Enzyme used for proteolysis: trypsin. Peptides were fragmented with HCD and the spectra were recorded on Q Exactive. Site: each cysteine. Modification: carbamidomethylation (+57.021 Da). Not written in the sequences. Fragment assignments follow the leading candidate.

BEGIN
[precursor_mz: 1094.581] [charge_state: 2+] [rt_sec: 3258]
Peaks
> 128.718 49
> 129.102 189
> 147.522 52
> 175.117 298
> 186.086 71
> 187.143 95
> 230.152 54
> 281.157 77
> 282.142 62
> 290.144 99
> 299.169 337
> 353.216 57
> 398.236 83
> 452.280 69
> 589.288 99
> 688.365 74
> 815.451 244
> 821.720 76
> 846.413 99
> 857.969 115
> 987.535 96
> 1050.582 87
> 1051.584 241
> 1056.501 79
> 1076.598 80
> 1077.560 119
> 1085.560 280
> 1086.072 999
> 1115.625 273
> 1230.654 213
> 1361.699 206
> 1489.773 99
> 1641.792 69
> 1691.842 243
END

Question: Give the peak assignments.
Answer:
m/z 175.117: y1 +R
m/z 290.144: y2 +D
m/z 589.288: y5 +AVE
m/z 688.365: y6 +V
m/z 987.535: y9 +TVV
m/z 1115.625: y10 +K
m/z 1230.654: y11 +D
m/z 1361.699: y12 +M
m/z 1489.773: y13 +K
m/z 1691.842: y15 +SD
m/z 186.086: b2 +QG
m/z 299.169: b3 +L
m/z 398.236: b4 +V
m/z 281.157: b3-18
m/z 282.142: b3-17
m/z 1056.501: b10-17
m/z 1085.560: precursor-18^2+
m/z 1086.072: precursor-17^2+

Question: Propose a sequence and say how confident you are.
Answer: QGLVVSDKMDKTVVVAVEDR
Certainty: firm, 99%

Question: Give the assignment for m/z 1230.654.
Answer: You are looking at y11 at m/z 1230.654, which corresponds to the last 11 residues (DKTVVVAVEDR), charge 1+.

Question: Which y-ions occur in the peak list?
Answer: y1, y2, y5, y6, y9, y10, y11, y12, y13 and y15.

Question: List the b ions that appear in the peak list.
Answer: b2, b3 and b4.

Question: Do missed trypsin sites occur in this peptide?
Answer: Cleavage was missed after K8 and K11, for a total of 2.